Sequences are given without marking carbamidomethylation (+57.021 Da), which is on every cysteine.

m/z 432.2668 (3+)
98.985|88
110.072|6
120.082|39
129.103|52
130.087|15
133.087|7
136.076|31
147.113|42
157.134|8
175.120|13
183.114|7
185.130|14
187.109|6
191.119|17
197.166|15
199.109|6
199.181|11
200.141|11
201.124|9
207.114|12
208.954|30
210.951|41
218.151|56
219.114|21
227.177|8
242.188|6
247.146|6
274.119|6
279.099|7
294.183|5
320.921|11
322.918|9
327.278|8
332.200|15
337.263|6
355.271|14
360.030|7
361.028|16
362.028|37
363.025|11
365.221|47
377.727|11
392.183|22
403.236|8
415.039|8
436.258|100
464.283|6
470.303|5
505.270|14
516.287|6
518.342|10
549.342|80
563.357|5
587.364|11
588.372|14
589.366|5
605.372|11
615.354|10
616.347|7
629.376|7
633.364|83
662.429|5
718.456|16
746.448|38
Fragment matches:
120.082 → immonium F
129.103 → y1-18
130.087 → y1-17
136.076 → immonium Y
147.113 → y1
157.134 → internal LA-28
183.114 → y3^2+
185.130 → internal LA
191.119 → internal AF-28
199.181 → internal IL-28
200.141 → y2-18
201.124 → y2-17
218.151 → y2
219.114 → internal AF
227.177 → internal IL
242.188 → b2
279.099 → internal YD
327.278 → a3
332.200 → internal LAF
337.263 → b3-18
355.271 → b3
365.221 → y3
392.183 → internal LYD
403.236 → internal LAFA
436.258 → y4
505.270 → internal ILYD
549.342 → y5
605.372 → a5
615.354 → b5-18
633.364 → b5
662.429 → y6
718.456 → a6
746.448 → b6
Top hit: KILYDILAFAK
Probability correct: 99%
Mods: none
Precursor mass error: +6.9 ppm
Cleavages seen: 8 of 10
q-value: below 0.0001
Order not shown by the fragments: K1-I2, Y4-D5

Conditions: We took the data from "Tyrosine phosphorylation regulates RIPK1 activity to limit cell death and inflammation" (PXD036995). Organism of origin: Homo sapiens. The study asks how tyrosine phosphorylation of RIPK1 regulates TNF-induced cell death and inflammation. For the proteomics part, Flag-tagged human RIPK1 was overexpressed in HEK293T cells and immunoprecipitated to identify associated proteins, including candidate kinases, by LC-MS/MS of excised gel bands. Sample conditions: strain: HEK293T; material: cells; genotype: overexpression of Flag-tagged human RIPK1; treatment: anti-Flag pull-down of Flag-RIPK1; extract: anti-Flag immunoprecipitate, in-gel tryptic digest. Proteolytic enzyme: trypsin. Instrument used: Orbitrap Fusion. Fragmentation used: HCD.